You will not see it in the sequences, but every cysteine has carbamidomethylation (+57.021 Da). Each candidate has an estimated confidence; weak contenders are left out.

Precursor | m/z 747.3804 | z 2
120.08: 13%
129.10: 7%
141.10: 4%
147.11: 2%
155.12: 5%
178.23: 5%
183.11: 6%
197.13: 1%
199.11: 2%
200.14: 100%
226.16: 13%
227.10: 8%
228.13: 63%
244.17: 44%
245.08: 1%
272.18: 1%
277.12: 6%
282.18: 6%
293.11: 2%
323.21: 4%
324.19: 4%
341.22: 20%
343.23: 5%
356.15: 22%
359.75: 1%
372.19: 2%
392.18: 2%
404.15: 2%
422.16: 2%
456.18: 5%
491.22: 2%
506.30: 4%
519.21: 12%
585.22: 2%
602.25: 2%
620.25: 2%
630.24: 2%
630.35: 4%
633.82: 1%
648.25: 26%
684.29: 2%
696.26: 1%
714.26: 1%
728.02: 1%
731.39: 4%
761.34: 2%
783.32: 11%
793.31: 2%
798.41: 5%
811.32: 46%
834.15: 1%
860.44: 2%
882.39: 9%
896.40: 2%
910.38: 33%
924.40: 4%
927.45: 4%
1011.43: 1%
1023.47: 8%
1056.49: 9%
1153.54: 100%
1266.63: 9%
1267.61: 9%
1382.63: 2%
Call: NILPEEYEYVPK (99%)
Modifications: none
Chemical formula: C70H104N14O22
Calculated monoisotopic mass: 1492.7450 Da
Explained intensity: 77%
Bond coverage: 9 of 11
Measured neutral mass: 1492.746 Da
Order taken from the database: N1-I2, Y7-E8
Peak identities: 129.10 -> y1-H2O, 147.11 -> y1, 197.13 -> internal VP, 199.11 -> internal PE-CO, 200.14 -> a2, 226.16 -> y2-H2O, 227.10 -> internal PE, 228.13 -> b2, 244.17 -> y2, 293.11 -> internal EY, 323.21 -> b3-H2O, 324.19 -> b3-NH3, 341.22 -> b3, 343.23 -> y3, 356.15 -> internal PEE, 392.18 -> internal EYV, 404.15 -> internal EEY-H2O, 422.16 -> internal EEY, 456.18 -> internal YEY, 506.30 -> y4, 519.21 -> internal PEEY, 585.22 -> internal EYEY, 633.82 -> y10^2, 648.25 -> internal PEEYE, 798.41 -> y6, 811.32 -> internal PEEYEY, 927.45 -> y7, 1056.49 -> y8, 1153.54 -> y9, 1266.63 -> y10

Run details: Species in the dataset: Spodoptera frugiperda and Trichoplusia ni. Experimental condition: strain: High Five; material: cells; extract: tryptic peptides, high pH reversed-phase prefractionated; method: MaxQuant Andromeda peak list, HCD FTMS. Digest: trypsin. Fragment m/z values are singly charged equivalents where a charge could be assigned, and as recorded otherwise.